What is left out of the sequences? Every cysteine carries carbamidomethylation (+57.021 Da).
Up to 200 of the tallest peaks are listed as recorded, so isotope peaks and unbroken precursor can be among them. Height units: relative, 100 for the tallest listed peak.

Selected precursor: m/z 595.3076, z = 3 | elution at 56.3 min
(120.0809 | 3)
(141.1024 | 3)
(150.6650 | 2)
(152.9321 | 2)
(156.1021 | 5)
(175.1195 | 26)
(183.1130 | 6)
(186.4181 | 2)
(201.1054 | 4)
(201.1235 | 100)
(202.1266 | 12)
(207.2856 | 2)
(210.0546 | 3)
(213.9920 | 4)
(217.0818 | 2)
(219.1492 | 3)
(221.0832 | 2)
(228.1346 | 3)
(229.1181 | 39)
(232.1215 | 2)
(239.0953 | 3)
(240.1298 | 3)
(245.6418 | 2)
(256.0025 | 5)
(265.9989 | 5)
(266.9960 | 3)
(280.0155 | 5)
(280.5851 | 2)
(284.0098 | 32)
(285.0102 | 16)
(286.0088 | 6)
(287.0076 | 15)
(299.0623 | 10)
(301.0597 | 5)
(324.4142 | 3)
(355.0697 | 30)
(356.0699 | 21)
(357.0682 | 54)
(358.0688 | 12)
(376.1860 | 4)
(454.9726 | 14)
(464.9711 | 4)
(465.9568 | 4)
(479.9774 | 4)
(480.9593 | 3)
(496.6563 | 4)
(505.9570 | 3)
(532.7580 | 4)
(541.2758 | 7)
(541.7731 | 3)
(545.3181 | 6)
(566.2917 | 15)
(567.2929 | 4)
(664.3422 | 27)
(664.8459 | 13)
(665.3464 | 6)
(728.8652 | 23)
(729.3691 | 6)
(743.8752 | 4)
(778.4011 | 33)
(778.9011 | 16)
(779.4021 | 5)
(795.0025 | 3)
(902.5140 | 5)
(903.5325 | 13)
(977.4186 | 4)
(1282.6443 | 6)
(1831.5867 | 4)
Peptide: DIVQ[+0.9840]FVPFRDYIDR (high, 90%)
Bond coverage: 6 of 13; Protein match: Copine-8 (CPNE8, Q86YQ8); Taxon: Homo sapiens; Neutral mass: 1782.901 Da
Fragment ions:
m/z 175.1195: y1
m/z 566.2917: y4
m/z 541.2758: y8++
m/z 664.3422: y10++
m/z 728.8652: y11++
m/z 778.4011: y12++
m/z 229.1181: b2
m/z 532.7580: y8-NH3++
m/z 201.1235: a2
m/z 376.1860: internal VQ[+0.9840]F
m/z 120.0809: imm F
m/z 202.1266: a2 iso1
m/z 541.7731: y8++ iso1
m/z 567.2929: y4 iso1
m/z 664.8459: y10++ iso1
m/z 665.3464: y10++ iso2
m/z 729.3691: y11++ iso1
m/z 778.9011: y12++ iso1
m/z 779.4021: y12++ iso2

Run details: The sample under study is from Homo sapiens. Enzymatic digestion was performed using trypsin. The technique used to fragment the peptides was HCD.